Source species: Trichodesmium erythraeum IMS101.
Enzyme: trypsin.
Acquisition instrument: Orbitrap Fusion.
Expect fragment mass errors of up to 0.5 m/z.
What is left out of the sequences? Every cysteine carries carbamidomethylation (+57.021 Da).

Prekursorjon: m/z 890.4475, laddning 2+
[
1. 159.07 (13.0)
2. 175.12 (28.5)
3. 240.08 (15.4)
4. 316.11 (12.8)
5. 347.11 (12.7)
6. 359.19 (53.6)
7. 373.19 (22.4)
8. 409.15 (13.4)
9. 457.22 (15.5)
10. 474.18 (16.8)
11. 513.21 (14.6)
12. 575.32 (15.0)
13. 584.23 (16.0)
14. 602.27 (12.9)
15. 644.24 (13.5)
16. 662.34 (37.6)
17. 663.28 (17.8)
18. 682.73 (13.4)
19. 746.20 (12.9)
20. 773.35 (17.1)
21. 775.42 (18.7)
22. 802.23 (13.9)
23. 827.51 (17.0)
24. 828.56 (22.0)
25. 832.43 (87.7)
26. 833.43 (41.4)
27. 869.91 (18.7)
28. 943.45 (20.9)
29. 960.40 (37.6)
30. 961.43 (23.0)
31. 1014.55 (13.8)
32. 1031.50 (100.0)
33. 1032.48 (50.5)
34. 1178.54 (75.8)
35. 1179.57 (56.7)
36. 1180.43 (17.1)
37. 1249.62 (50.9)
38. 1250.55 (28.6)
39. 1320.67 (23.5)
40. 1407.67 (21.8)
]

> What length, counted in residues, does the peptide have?
Its length is 18 residues.

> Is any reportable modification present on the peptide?
Nope.

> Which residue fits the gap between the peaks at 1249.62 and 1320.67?
A residue mass of 71.04, that of alanine (A), matches the observed gap of 71.05.

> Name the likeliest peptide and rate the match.
GSLDSAAFAQGLSTDALR [99%]

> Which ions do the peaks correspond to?
175.12 = y1 | 240.08 = b3-18 | 359.19 = y3 | 373.19 = b4 | 457.22 = y4-17 | 474.18 = y4 | 513.21 = b6-18 | 575.32 = y5 | 584.23 = b7-18 | 602.27 = b7 | 644.24 = y6-18 | 662.34 = y6 | 663.28 = y6 iso1 | 775.42 = y7 | 832.43 = y8 | 833.43 = y8 iso1 | 943.45 = y9-17 | 960.40 = y9 | 961.43 = y9 iso1 | 1014.55 = y10-17 | 1031.50 = y10 | 1032.48 = y10 iso1 | 1178.54 = y11 | 1179.57 = y11 iso1 | 1249.62 = y12 | 1250.55 = y12 iso1 | 1320.67 = y13 | 1407.67 = y14

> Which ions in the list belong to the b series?
b4 and b7.

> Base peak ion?
The m/z 1031.50 peak is y10, meaning the last 10 residues (AQGLSTDALR), charge 1+.

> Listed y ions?
y1, y3, y4, y5, y6, y7, y8, y9, y10, y11, y12, y13 and y14.

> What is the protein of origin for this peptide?
Methyl-accepting chemotaxis sensory transducer (Tery_3246, Q10ZG4), residues 835 to 852.